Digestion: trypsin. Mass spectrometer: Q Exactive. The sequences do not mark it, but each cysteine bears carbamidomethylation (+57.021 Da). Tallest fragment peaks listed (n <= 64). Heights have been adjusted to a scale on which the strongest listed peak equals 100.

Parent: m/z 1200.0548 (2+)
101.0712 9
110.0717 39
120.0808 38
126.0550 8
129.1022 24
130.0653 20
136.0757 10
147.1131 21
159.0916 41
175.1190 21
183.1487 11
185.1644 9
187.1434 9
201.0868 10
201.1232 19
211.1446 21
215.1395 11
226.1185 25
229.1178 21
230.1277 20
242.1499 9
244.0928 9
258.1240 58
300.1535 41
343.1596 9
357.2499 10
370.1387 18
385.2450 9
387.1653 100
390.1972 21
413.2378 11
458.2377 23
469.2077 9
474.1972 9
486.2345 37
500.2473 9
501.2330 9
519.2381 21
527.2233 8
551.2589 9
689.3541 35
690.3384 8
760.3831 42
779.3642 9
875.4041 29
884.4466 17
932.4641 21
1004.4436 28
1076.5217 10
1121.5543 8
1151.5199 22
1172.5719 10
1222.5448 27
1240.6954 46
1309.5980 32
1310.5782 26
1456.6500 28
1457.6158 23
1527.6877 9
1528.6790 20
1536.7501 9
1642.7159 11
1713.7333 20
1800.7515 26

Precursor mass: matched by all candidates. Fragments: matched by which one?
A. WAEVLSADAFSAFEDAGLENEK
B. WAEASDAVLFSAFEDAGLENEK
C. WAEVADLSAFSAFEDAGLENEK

The answer is A. Matched b and y ions by option: 17 for A, 13 for B and 15 for C.

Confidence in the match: very strong, 99%
Assignments: y1 = 147.1131 | y3 = 390.1972 | y4 = 519.2381 | y6 = 689.3541 | y7 = 760.3831 | y8 = 875.4041 | y9 = 1004.4436 | y10 = 1151.5199 | y11 = 1222.5448 | y12 = 1309.5980 | y13 = 1456.6500 | y14 = 1527.6877 | y15 = 1642.7159 | y16 = 1713.7333 | b2 = 258.1240 | b3 = 387.1653 | b4 = 486.2345 | y1-H2O = 129.1022 | y4-H2O = 501.2330 | a2 = 230.1277 | a4 = 458.2377 | AE internal = 201.0868 | LS internal = 201.1232 | EV internal = 229.1178 | AGL internal = 242.1499 | EN internal = 244.0928 | AEV internal = 300.1535 | AEVL internal = 413.2378 | Imm-F = 120.0808 | Imm-W = 159.0916